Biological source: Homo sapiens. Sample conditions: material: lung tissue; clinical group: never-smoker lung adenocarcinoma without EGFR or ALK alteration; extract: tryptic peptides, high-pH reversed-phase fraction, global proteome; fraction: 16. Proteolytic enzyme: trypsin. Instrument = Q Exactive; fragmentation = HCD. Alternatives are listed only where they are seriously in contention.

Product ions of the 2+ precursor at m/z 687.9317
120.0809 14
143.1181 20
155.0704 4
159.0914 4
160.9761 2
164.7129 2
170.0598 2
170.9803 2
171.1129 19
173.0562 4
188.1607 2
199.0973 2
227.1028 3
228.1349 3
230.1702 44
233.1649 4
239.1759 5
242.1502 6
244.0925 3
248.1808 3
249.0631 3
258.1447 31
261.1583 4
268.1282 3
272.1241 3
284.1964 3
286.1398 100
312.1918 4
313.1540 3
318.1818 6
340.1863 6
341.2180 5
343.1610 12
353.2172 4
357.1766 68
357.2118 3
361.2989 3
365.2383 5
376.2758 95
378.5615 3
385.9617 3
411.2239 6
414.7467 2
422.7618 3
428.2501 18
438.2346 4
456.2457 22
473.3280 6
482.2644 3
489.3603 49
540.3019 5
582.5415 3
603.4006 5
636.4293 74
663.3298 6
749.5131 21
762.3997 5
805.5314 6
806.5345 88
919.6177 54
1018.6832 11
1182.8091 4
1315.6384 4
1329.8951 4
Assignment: DGLAVLGIFLK[+229.1629]
Confidence: 75%
Not ruled out: DGIAVIGIFLK[+229.1629], 25%
Leucine and isoleucine cannot be told apart here.
Measured neutral mass: 1373.849 Da
Matched peaks (first sequence):
120.0809 14 imm F
143.1181 20 int GL-28
155.0704 4 none
159.0914 4 none
160.9761 2 none
164.7129 2 none
170.0598 2 none
170.9803 2 none
171.1129 19 int GL
173.0562 4 b2
188.1607 2 none
199.0973 2 none
227.1028 3 none
228.1349 3 none
230.1702 44 whole tag
233.1649 4 int IF-28
239.1759 5 none
242.1502 6 int GLA
244.0925 3 none
248.1808 3 none
249.0631 3 none
258.1447 31 a3
261.1583 4 int IF
268.1282 3 b3-18
272.1241 3 none
284.1964 3 int LAV
286.1398 100 b3
312.1918 4 none
313.1540 3 none
318.1818 6 int GIF
340.1863 6 none
341.2180 5 int GLAV
343.1610 12 none
353.2172 4 none
357.1766 68 b4
357.2118 3 none
361.2989 3 none
365.2383 5 none
376.2758 95 y1
378.5615 3 none
385.9617 3 none
411.2239 6 none
414.7467 2 none
422.7618 3 none
428.2501 18 a5
438.2346 4 b5-18
456.2457 22 b5
473.3280 6 none
482.2644 3 none
489.3603 49 y2
540.3019 5 none
582.5415 3 none
603.4006 5 none
636.4293 74 y3
663.3298 6 none
749.5131 21 y4
762.3997 5 none
805.5314 6 none
806.5345 88 y5
919.6177 54 y6
1018.6832 11 y7
1182.8091 4 none
1315.6384 4 none
1329.8951 4 none